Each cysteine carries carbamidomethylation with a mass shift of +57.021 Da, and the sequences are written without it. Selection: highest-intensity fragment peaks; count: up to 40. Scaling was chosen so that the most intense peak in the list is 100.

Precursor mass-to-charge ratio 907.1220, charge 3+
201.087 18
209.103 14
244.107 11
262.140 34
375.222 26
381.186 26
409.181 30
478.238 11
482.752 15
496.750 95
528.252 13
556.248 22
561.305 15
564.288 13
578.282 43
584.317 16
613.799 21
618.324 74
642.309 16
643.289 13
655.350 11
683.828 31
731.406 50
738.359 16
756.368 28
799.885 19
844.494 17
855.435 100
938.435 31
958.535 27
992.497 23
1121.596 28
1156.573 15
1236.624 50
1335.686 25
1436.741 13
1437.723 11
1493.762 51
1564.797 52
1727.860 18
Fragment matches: 262.140 y2, 375.222 y3, 561.305 y4, 618.324 y5, 731.406 y6, 844.494 y7, 958.535 y8, 1121.596 y9, 1236.624 y10, 1335.686 y11, 1436.741 y12, 1493.762 y13, 1564.797 y14, 1727.860 y15, 201.087 b2, 409.181 b4, 556.248 b5, 643.289 b6, 756.368 b7, 855.435 b8, 992.497 b9, 496.750 b9²⁺, 578.282 b10²⁺, 613.799 b11²⁺, 642.309 b12²⁺, 799.885 b15²⁺, 938.435 b17²⁺, 738.359 b7-H2O, 683.828 b13-H2O²⁺, 381.186 a4, 528.252 a5, 209.103 internal AH, 244.107 internal GW
Best hit: AEAHFSLVHYAGTVDYNIIGWLDK, 0.99
PTMs: none
Precursor mass error: -0.0 ppm
Share of listed intensity explained: 92%
Backbone bonds with an ion: 20 of 23
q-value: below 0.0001
Organism: Mus musculus
Observed mass: 2718.344 Da
Order not fixed by the main ion series: A1-E2, A3-H4, D23-K24

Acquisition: The sample is from Mus musculus. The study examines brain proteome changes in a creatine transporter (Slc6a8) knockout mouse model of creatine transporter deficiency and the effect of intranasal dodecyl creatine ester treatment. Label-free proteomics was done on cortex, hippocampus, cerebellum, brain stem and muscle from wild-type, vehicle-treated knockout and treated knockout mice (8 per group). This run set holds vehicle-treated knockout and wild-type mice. Proteins were subjected to digestion with trypsin. The fragmentation method was HCD, and the measurements were made on Q Exactive HF.